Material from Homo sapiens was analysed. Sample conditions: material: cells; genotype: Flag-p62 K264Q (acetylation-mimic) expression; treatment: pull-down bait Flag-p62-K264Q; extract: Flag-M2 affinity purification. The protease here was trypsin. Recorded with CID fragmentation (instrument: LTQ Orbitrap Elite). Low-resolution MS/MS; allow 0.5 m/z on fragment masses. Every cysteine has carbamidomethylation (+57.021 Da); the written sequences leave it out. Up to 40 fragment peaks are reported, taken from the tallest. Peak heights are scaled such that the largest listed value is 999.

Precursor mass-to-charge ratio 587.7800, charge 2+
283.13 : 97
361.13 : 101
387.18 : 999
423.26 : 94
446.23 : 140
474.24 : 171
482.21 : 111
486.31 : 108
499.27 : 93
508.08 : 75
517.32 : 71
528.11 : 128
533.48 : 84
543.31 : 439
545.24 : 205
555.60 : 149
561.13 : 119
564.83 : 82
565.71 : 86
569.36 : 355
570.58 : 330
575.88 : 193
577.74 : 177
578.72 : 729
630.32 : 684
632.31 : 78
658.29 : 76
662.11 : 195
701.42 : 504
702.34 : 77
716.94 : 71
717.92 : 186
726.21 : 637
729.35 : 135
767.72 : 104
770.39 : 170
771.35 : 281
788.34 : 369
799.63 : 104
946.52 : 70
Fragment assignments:
- y3, 387.18
- parent-H2O++, 578.72
- y6, 630.32
- y7, 701.42
- y5, 543.31
- b8, 788.34
- b8-NH3, 771.35
- b5, 545.24
- b4, 474.24
- b8-H2O, 770.39
- a4, 446.23
- y4, 486.31
- b3, 361.13
- b6, 632.31
- y7 M+1, 702.34
- y10++, 508.08
- a5, 517.32
Match: (+27.99)-MSNLASGVPDR 80% or MS(+27.99)NLASGVPDR 5%
Measured neutral mass: 1173.545 Da